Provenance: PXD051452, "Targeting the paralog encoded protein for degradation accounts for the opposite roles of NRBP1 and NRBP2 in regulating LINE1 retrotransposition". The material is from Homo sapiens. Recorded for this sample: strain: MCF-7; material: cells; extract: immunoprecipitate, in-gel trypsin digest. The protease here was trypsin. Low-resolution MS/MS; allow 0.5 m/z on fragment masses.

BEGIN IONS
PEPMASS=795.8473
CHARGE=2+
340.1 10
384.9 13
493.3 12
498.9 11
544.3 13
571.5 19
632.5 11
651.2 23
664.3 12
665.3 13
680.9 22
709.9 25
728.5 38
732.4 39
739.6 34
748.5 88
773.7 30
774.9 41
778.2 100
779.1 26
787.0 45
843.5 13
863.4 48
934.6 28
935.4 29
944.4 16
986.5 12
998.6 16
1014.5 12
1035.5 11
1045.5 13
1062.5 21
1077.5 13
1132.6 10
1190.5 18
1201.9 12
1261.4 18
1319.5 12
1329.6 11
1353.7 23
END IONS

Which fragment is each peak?
748.5 [y8]; 863.4 [y9]; 934.6 [y10]; 1062.5 [y11]; 1190.5 [y12]; 1319.5 [y13]; 739.6 [y15^2]; 728.5 [b7]; 843.5 [b8]; 944.4 [b9]; 1045.5 [y11-17]; 1014.5 [b10-17]; 1329.6 [b14-18]; 787.0 [prec-18^2]

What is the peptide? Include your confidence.
(ac)-AASEQQADTSGGDSPK (prob. 0.85)

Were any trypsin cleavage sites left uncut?
No, none.